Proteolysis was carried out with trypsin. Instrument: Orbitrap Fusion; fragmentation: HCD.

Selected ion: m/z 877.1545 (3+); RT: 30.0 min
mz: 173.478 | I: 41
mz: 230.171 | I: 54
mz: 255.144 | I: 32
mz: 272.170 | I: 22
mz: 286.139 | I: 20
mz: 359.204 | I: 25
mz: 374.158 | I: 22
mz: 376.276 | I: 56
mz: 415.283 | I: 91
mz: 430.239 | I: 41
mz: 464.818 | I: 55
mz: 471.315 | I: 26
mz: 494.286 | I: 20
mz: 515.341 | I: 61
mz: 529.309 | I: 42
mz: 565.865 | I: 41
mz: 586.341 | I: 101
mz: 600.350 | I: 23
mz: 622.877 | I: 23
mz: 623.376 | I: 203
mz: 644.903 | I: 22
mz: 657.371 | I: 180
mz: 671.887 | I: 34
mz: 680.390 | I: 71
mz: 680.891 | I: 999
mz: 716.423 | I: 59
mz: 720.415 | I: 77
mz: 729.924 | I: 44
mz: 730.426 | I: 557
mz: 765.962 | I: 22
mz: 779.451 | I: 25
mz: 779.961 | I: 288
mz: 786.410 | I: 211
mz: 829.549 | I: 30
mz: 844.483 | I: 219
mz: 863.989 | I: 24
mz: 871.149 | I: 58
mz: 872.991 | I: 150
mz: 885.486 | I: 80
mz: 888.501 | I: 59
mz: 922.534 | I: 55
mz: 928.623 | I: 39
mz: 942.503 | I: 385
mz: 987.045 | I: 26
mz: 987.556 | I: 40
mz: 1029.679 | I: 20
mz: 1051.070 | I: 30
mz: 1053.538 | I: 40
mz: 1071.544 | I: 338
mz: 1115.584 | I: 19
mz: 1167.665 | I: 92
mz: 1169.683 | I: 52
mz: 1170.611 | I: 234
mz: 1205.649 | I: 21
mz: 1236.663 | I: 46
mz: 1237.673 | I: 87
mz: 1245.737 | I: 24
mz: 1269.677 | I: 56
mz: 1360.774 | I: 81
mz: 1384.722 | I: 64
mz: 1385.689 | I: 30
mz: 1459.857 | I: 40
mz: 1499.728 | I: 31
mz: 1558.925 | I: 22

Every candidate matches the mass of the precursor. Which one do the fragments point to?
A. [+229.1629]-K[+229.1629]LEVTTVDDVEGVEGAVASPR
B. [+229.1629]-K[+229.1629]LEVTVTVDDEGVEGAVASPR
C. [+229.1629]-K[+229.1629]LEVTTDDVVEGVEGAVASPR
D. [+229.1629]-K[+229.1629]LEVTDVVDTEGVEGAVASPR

Candidate C. The number of matched b and y ions is 28 for A, 23 for B, 34 for C and 23 for D.

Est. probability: 99%
Labelled peaks:
230.171	whole tag
255.144	y2-NH3
272.170	y2
286.139	int(VEG)
359.204	y3
415.283	b3++
430.239	y4
464.818	b4++
515.341	b5++
529.309	y5
565.865	b6++
600.350	y6
623.376	b7++
657.371	y7
671.887	b8-H2O++
680.891	b8++
730.426	b9++
779.961	b10++
786.410	y8
829.549	b3
844.483	b11++
863.989	b12-H2O++
871.149	precursor-H2O+++
872.991	b12++
885.486	y9
922.534	b13++
928.623	b4
942.503	y10
987.045	b14++
1029.679	b5
1051.070	b16++
1053.538	y11-H2O
1071.544	y11
1170.611	y12
1245.737	b7
1269.677	y13
1360.774	b8
1384.722	y14
1459.857	b9
1499.728	y15
1558.925	b10